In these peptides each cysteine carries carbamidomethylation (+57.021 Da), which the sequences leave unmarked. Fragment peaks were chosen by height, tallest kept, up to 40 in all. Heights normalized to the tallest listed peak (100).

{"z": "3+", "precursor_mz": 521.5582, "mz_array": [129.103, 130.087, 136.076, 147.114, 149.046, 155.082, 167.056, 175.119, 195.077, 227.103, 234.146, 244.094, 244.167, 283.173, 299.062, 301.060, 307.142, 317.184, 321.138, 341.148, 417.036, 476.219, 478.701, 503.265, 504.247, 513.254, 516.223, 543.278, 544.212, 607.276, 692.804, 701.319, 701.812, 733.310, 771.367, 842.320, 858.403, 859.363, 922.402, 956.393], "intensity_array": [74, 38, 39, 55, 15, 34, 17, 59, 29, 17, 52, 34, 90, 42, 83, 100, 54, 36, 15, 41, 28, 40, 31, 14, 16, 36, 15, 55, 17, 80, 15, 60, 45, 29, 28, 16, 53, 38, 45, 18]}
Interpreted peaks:
147.114 y1 +K
234.146 y2 +S
607.276 y5 +PEM[Oxidation]
922.402 y8 +SNN
733.310 y13^2
155.082 b2 +PG
341.148 b4 +GE
321.138 b6^2 +YH
956.393 b9 +SNN
478.701 b9^2
129.103 y1-H2O
130.087 y1-NH3
317.184 y3-CH4SO
543.278 y5-CH4SO
771.367 y7-CH4SO
858.403 y8-CH4SO
244.094 GGE internal
136.076 imm(Y)
Rank 1: PGGEYHSNNPEM[Oxidation]SK
Match confidence: 95%
Theoretical neutral mass: 1561.6467 Da | Bond coverage: 7 of 13 | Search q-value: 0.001 | Precursor neutral mass: 1561.653 Da | Order not fixed by the main ion series: G3-E4, Y5-H6, S7-N9, P10-M12

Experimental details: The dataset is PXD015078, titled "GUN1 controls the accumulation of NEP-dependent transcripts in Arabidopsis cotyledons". The sample is from Arabidopsis thaliana. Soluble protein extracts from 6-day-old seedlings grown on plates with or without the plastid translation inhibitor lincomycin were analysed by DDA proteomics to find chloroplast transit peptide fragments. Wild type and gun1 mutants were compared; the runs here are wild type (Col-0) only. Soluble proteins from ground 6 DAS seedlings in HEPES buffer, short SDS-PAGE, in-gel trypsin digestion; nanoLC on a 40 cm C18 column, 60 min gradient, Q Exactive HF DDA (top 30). Sample details: strain: Col-0; genotype: wild type; material: seedlings (cotyledons); treatment: none (no lincomycin); time: 6 days after sowing; extract: soluble protein fraction. Protease used: trypsin.